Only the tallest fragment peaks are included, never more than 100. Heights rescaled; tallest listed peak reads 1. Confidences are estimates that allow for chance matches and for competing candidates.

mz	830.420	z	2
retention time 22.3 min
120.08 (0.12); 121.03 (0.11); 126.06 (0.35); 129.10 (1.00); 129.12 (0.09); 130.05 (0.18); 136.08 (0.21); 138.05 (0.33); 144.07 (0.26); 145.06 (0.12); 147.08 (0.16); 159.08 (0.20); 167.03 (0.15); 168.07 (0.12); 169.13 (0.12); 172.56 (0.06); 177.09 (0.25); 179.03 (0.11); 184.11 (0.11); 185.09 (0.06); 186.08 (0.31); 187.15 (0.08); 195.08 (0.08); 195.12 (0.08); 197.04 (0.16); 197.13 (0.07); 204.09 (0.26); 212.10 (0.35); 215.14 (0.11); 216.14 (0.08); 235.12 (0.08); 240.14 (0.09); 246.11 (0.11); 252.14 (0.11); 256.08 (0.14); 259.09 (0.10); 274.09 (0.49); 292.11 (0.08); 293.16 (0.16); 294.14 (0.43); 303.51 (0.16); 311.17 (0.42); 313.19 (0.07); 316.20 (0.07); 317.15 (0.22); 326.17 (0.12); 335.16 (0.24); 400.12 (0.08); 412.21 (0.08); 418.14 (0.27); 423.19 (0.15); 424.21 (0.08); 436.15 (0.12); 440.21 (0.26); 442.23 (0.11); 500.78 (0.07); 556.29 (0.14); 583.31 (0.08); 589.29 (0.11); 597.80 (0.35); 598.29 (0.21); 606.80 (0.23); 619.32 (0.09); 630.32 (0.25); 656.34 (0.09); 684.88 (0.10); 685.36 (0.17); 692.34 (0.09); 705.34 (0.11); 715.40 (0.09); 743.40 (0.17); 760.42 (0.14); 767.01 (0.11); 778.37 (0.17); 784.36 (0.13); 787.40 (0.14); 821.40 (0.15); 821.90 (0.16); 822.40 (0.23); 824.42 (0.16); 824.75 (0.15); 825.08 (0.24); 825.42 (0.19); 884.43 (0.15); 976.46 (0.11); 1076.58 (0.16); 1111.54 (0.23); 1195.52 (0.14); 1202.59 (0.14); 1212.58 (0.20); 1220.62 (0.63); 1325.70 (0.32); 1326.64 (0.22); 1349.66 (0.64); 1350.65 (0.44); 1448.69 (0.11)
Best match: NPVEGSSGRQVTITGSA (prob. 99%)
Mods: none; Formula: C67H114N22O27; Share of listed intensity explained: 46%; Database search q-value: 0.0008; From protein: Poly(rC)-binding protein 1 (PCBP1, Q15365); Residues: 317-333; Protein's organism: Homo sapiens; Neutral mass: 1658.825 Da
Labelled peaks: internal GS (145.06) | y2-H2O (159.08) | internal PV-CO (169.13) | y2 (177.09) | a2 (184.11) | internal TI-CO (187.15) | b2-NH3 (195.08) | internal PV (197.13) | b2 (212.10) | internal TI (215.14) | internal TGS (246.11) | b3-H2O (293.16) | b3-NH3 (294.14) | b3 (311.17) | y4-H2O (317.15) | internal PVE (326.17) | y4 (335.16) | b4-NH3 (423.19) | b4 (440.21) | b11²⁺ (556.29) | b12-H2O²⁺ (597.80) | b12-NH3²⁺ (598.29) | b12²⁺ (606.80) | b14-NH3²⁺ (705.34) | parent-H2O²⁺ (821.40) | parent-NH3²⁺ (821.90) | parent-NH3²⁺ M+1 (822.40) | b9 (884.43) | y11 (1076.58) | b11 (1111.54) | y13-H2O (1202.59) | b12 (1212.58) | y13 (1220.62) | b13 (1325.70) | y14 (1349.66) | y14 M+1 (1350.65)

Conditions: The material is from Homo sapiens. Recorded for this sample: material: blood serum; clinical group: healthy; extract: endogenous peptides (below 10 kDa ultrafiltrate, C18 desalted). These are peptides measured without any protease digest. Recorded on Q Exactive HF.